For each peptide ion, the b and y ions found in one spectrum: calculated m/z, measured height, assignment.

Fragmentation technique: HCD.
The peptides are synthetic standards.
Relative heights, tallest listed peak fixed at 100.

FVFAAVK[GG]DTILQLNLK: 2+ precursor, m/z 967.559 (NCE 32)
147.11 23 y1
247.14 79 b2
260.20 31 y2
374.24 28 y3
394.21 46 b3
465.25 31 b4
487.32 28 y4
536.29 46 b5
615.38 35 y5
635.36 24 b6
728.47 55 y6
1057.63 75 y9
1299.76 100 y10
1398.83 43 y11
1469.87 35 y12

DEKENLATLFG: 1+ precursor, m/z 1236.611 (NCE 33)
223.11 12 y2
245.08 10 b2
373.17 32 b3
437.24 4 y4
502.21 68 b4
508.28 3 y5
616.26 87 b5
729.34 100 b6
735.40 4 y7
800.38 69 b7
901.43 47 b8
992.54 7 y9
1014.51 45 b9
1161.58 18 b10

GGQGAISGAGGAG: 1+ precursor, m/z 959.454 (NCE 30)
243.11 30 b3
261.12 18 y4
300.13 17 b4
332.16 12 y5
371.17 85 b5
389.18 16 y6
476.21 100 y7
484.25 36 b6
571.28 36 b7
589.29 26 y8
628.30 15 b8
699.34 42 b9
756.36 14 b10
813.38 15 b11
884.42 23 b12

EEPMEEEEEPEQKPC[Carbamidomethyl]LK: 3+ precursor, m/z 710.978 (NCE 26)
259.09 24 b2
487.19 9 b4
500.27 29 y8^2
517.28 12 y4
564.79 6 y9^2
616.23 6 b5
629.31 9 y10^2
645.38 3 y5
693.83 24 y11^2
745.27 6 b6
758.35 38 y12^2
773.43 3 y6
822.87 47 y13^2
874.31 12 b7
888.39 21 y14^2
936.92 100 y15^2
999.53 15 y8
1128.57 3 y9